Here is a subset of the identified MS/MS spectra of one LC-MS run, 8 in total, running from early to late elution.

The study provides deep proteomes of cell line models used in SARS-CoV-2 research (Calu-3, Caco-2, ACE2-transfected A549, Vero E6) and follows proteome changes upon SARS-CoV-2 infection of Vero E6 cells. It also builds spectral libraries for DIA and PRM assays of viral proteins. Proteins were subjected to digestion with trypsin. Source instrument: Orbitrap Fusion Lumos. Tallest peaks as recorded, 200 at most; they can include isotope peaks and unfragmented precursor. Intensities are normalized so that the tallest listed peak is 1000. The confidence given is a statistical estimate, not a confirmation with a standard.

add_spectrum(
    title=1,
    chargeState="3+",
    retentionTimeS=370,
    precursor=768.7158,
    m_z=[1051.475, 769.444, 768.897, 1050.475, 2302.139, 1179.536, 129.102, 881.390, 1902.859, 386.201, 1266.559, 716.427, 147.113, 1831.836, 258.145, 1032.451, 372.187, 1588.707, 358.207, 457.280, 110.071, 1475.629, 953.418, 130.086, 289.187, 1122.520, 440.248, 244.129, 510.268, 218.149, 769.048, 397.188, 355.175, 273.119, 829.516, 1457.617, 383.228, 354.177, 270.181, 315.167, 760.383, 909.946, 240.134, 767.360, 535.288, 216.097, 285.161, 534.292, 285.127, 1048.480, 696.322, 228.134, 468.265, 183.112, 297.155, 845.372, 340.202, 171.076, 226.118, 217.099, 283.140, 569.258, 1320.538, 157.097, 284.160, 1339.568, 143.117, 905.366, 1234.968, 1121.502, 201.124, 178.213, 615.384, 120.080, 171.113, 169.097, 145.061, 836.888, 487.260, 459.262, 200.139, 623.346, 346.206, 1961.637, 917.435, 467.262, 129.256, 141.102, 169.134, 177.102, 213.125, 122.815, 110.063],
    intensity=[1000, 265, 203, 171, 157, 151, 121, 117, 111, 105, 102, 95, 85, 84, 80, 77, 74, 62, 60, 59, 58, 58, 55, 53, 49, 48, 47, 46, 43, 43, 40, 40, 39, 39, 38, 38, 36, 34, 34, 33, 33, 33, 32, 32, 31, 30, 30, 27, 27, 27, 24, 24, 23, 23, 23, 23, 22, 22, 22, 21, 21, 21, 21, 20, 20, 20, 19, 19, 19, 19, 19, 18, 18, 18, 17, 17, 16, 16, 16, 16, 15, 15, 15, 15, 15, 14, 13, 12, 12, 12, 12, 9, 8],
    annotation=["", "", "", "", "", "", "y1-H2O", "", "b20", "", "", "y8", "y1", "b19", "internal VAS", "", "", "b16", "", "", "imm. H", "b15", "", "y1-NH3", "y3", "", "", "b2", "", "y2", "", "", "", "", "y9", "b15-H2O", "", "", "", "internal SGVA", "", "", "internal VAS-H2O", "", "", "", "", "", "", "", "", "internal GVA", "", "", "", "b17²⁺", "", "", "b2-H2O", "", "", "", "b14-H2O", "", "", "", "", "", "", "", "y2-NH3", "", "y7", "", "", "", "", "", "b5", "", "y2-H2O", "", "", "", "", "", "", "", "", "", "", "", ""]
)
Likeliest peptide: KDSGVASTEDSSSSHITAAAIAAK
Probability correct: 90%

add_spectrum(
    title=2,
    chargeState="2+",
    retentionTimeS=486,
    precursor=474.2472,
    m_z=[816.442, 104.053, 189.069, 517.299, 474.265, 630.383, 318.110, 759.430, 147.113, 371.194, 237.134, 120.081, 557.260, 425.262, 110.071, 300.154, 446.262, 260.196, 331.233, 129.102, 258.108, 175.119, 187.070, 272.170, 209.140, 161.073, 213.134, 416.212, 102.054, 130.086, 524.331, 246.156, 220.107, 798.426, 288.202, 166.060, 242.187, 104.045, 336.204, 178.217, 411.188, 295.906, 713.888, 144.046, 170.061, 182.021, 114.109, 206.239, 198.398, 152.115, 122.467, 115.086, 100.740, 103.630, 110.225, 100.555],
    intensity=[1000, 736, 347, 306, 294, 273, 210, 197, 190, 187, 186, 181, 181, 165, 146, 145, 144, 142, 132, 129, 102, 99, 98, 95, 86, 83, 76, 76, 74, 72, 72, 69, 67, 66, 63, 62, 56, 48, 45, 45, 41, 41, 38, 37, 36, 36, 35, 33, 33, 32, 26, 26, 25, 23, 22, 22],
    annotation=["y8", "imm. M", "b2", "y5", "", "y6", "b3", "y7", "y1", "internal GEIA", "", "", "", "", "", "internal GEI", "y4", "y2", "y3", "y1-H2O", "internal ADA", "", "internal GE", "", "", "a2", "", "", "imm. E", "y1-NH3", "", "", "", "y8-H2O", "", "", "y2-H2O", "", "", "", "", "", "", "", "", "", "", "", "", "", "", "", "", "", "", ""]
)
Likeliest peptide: MGEIADAIK
Probability correct: 99%

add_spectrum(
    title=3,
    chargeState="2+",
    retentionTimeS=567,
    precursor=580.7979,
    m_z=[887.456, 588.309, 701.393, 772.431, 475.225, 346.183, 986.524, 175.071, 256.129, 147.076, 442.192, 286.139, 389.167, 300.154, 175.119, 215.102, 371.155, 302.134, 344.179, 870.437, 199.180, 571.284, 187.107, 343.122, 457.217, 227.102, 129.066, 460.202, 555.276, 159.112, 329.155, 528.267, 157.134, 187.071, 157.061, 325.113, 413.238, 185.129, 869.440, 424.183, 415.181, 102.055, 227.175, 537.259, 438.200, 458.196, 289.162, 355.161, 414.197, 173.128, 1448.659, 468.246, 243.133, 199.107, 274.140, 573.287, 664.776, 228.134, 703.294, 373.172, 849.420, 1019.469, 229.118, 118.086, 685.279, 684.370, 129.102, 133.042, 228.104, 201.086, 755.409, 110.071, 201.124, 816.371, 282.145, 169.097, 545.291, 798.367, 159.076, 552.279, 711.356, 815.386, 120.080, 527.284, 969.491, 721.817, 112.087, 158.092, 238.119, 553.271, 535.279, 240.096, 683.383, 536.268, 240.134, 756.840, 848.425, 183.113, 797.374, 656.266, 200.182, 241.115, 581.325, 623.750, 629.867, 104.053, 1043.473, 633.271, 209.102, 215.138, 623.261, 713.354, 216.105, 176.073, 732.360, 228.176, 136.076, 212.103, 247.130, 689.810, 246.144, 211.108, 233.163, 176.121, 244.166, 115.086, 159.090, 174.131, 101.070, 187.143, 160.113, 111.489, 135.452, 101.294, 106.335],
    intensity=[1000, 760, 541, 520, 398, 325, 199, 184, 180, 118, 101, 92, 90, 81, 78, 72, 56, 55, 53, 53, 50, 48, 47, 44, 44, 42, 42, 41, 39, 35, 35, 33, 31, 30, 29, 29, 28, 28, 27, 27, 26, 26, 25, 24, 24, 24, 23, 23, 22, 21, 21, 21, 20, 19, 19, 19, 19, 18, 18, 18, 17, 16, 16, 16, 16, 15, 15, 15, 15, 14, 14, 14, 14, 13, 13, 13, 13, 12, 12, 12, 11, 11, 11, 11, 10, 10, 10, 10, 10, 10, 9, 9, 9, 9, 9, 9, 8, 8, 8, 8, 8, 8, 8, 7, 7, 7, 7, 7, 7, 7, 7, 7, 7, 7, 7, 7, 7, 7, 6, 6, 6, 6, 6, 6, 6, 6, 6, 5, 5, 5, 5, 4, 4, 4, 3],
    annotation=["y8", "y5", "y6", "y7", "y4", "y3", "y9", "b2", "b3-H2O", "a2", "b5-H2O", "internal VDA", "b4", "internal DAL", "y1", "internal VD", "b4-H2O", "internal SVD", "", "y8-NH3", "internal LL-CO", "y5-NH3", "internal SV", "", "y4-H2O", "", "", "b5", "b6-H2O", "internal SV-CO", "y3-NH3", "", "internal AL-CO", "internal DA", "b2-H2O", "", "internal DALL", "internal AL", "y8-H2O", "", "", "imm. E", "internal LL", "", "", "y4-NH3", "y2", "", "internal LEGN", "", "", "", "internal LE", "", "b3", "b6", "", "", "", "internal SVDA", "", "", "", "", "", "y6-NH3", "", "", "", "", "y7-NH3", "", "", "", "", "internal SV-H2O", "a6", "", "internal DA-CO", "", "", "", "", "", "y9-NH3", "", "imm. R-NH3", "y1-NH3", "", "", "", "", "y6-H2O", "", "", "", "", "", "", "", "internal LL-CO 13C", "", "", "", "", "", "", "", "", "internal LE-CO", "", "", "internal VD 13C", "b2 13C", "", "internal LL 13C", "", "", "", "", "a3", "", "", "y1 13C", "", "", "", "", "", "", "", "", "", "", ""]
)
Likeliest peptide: SSVDALLEGNR
Probability correct: 99%

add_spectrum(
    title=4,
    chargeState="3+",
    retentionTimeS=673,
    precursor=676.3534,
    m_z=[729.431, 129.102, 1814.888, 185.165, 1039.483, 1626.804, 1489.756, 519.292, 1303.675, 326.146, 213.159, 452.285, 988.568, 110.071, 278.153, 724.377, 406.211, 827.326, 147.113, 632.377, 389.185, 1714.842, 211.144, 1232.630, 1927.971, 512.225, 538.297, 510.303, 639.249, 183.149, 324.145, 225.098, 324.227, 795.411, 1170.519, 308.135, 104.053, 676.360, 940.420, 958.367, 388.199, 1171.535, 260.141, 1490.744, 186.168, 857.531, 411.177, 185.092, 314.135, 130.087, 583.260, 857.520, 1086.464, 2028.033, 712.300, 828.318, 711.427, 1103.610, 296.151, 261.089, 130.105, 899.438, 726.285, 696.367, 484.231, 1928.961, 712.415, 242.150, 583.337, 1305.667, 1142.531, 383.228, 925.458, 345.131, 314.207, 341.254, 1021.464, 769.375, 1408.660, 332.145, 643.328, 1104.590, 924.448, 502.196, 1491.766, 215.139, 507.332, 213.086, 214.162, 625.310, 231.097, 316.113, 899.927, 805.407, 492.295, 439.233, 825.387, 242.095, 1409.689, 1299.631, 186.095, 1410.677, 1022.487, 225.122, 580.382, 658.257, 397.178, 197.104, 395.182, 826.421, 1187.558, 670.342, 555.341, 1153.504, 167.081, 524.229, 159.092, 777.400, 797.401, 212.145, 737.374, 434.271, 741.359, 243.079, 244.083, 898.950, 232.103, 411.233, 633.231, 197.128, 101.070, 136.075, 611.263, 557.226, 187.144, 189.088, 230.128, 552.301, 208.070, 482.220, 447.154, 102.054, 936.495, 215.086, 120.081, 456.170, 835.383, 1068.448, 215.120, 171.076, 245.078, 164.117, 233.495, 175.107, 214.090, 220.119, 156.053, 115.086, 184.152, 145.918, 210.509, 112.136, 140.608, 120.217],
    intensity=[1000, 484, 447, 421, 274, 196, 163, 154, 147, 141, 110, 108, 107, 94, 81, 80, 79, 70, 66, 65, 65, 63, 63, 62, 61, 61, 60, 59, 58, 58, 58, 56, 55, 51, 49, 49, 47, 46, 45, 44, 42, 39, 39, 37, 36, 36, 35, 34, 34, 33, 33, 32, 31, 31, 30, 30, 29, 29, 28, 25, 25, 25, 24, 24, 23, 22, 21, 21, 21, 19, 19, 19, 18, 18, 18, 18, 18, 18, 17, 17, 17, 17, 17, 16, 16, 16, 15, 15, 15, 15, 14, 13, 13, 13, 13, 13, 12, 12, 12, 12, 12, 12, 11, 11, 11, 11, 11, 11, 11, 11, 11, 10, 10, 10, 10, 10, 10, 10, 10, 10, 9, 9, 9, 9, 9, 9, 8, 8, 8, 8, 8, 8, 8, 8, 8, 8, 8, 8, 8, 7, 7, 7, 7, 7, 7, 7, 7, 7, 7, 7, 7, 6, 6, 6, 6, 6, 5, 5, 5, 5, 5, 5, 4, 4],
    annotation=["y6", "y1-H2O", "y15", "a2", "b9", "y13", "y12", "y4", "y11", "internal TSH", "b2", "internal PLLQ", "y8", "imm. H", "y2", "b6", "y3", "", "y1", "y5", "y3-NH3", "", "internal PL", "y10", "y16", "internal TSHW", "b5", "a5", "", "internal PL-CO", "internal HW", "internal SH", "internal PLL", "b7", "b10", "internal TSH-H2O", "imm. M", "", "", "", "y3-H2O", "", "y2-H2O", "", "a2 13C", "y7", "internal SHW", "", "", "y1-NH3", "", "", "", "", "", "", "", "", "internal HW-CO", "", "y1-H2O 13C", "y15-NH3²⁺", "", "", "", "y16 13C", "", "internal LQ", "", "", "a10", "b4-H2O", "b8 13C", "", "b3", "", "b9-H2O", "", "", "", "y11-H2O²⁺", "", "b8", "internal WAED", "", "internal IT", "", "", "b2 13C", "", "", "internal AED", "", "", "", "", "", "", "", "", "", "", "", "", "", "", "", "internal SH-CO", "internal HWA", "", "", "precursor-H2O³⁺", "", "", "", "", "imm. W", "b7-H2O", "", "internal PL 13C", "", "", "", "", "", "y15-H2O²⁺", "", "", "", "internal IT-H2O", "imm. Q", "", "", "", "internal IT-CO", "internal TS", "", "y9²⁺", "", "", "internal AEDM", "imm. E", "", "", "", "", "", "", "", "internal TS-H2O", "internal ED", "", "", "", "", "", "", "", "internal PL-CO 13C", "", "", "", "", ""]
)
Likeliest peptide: VITSHWAEDMKPLLQMK
Probability correct: 99%

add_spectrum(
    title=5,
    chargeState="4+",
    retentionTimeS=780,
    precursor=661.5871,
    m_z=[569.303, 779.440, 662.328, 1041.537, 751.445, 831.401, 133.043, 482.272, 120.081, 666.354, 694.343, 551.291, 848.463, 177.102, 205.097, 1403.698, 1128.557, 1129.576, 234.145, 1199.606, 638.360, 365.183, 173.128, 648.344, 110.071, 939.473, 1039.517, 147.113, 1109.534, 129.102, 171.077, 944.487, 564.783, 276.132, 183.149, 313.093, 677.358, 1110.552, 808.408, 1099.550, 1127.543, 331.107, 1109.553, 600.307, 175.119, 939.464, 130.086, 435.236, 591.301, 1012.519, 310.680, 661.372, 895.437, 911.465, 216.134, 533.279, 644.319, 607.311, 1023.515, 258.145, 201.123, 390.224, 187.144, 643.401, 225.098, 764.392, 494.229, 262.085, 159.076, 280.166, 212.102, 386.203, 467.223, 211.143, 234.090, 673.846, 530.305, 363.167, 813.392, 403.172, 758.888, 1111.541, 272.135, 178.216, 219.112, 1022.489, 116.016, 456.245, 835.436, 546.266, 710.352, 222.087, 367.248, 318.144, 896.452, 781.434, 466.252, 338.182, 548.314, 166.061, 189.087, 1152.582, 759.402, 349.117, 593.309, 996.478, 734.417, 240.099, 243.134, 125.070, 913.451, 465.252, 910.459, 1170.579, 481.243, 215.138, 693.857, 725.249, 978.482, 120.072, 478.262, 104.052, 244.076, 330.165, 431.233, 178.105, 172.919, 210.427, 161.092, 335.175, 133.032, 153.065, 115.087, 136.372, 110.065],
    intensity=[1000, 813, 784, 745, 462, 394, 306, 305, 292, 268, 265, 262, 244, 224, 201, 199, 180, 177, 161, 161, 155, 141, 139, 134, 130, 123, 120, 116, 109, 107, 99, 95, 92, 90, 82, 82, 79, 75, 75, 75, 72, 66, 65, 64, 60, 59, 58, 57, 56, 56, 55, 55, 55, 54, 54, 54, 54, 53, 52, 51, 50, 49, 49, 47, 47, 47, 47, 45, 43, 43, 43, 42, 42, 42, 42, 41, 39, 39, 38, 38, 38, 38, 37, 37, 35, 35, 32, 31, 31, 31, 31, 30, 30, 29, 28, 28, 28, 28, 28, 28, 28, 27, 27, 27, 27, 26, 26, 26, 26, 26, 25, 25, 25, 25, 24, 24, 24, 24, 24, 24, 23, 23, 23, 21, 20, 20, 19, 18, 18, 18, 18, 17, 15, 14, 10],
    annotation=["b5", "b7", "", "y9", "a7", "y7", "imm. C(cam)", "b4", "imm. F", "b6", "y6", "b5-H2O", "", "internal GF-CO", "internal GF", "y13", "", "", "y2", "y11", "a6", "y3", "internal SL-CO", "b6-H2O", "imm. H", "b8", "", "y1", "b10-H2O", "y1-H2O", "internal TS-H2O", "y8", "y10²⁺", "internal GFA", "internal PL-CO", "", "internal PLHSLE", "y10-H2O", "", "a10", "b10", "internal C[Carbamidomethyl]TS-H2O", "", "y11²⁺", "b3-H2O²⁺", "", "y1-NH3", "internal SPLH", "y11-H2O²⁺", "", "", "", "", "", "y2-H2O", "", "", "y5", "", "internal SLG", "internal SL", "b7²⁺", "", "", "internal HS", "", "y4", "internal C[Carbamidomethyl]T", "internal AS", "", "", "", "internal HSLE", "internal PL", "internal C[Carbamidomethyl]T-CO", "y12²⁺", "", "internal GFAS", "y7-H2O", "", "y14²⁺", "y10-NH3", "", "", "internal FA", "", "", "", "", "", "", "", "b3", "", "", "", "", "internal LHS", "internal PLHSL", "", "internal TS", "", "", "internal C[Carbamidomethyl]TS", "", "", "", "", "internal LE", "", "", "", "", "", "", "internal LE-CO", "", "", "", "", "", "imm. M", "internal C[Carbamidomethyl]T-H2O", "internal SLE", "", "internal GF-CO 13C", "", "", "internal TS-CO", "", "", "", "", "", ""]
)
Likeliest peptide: RPLDSPLC[Carbamidomethyl]TSLGFASPLHSLEMSK
Probability correct: 99%

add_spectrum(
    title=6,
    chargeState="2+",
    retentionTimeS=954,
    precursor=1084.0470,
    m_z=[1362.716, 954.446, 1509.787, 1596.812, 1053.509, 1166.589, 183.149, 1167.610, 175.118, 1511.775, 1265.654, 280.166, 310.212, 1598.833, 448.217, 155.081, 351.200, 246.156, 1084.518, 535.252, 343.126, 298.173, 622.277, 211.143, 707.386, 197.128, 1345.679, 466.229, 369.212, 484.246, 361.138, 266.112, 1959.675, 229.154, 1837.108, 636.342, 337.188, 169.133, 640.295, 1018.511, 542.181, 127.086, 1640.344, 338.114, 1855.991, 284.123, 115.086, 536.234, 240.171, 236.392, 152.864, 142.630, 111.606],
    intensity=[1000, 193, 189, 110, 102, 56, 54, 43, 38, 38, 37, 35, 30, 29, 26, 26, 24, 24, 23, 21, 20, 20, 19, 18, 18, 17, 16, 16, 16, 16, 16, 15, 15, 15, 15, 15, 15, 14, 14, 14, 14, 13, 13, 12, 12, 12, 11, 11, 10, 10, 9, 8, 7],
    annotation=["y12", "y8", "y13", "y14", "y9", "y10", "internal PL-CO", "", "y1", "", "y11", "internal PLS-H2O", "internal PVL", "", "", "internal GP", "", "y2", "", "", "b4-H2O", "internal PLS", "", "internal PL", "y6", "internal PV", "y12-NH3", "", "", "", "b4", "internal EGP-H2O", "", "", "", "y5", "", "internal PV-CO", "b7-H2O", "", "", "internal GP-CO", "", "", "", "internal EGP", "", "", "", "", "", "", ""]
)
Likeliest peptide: SSEGPLSFPVLVSC[Carbamidomethyl]AYQVAR
Probability correct: 99%

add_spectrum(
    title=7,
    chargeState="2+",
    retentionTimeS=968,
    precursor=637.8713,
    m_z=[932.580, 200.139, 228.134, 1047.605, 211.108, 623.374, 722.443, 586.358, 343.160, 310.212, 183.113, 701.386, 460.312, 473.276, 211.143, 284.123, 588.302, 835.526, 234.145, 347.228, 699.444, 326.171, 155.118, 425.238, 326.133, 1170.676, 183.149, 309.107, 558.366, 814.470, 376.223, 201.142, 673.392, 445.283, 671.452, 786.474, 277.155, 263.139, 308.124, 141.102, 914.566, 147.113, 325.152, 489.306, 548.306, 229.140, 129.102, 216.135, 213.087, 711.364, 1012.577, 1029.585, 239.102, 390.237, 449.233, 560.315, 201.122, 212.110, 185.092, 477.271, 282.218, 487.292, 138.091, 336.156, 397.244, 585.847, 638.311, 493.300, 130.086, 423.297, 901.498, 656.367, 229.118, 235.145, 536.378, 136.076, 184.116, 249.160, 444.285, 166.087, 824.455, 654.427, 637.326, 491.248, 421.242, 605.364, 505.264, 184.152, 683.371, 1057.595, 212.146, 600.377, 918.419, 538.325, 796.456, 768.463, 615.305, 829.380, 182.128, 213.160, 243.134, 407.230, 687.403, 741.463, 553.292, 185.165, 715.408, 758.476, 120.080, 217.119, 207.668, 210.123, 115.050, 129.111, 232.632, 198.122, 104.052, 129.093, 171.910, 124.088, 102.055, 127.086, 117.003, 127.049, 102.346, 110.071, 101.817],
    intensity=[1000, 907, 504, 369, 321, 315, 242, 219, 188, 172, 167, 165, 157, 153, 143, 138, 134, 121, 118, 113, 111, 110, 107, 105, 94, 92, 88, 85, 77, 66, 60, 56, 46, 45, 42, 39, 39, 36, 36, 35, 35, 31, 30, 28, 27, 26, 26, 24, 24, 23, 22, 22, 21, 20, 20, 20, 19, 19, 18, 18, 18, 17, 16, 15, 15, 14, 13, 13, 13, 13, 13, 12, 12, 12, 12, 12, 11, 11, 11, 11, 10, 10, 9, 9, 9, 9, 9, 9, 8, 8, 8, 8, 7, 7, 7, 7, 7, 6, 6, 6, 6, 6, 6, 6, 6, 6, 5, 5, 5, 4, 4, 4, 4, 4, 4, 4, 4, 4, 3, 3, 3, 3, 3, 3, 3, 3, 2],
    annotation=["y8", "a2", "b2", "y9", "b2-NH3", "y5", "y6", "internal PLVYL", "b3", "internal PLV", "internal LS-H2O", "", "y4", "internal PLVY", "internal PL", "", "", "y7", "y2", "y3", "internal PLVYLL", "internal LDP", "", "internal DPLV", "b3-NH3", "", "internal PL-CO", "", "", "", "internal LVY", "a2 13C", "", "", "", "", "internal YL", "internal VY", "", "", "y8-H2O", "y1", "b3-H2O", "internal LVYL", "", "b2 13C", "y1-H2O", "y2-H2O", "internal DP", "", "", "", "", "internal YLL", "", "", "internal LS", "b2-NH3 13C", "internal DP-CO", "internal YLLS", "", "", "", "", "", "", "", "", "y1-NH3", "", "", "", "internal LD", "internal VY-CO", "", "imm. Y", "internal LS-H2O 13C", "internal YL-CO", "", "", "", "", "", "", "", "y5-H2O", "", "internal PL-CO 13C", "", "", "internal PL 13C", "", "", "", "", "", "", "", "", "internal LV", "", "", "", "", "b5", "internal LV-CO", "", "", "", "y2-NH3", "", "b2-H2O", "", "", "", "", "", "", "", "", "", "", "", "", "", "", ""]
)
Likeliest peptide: NLDPLVYLLSK
Probability correct: 99%

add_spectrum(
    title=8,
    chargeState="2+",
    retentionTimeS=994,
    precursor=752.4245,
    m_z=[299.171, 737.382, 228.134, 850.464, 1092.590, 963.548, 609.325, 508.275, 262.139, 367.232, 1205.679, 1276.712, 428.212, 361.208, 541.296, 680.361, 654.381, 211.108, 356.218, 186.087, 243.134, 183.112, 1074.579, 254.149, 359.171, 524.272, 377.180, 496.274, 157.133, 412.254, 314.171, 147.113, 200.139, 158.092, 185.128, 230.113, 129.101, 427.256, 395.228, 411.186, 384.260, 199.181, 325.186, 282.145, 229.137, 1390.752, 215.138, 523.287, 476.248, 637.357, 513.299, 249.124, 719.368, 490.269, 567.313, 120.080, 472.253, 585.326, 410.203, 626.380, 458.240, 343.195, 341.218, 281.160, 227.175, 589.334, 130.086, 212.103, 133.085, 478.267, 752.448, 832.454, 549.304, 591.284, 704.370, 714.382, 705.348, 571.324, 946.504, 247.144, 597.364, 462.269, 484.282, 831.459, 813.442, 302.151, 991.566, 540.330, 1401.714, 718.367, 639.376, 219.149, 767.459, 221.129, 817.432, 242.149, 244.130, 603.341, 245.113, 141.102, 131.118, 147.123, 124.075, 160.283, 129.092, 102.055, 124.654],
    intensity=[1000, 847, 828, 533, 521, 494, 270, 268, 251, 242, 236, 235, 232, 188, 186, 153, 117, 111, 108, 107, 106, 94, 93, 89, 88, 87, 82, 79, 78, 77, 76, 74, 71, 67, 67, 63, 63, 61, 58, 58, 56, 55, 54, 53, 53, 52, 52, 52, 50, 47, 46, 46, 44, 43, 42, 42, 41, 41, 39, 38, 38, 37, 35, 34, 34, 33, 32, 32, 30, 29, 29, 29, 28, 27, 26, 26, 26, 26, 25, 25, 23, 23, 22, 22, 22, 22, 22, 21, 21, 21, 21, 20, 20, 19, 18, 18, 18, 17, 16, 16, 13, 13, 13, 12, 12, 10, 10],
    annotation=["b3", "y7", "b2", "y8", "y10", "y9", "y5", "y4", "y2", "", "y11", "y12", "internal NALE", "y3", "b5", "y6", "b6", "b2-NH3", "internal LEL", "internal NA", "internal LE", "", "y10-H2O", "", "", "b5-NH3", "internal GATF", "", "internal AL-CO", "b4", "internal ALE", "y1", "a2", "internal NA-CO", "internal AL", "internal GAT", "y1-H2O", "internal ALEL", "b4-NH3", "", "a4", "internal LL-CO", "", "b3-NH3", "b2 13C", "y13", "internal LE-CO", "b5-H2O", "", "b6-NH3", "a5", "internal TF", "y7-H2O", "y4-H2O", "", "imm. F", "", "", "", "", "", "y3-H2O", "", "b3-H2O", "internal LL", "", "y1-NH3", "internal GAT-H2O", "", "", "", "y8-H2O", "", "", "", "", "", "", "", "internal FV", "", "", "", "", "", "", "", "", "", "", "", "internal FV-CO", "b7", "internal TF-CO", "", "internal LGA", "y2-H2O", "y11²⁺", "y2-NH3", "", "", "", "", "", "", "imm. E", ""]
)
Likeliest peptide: INALELLGATFVDK
Probability correct: 99%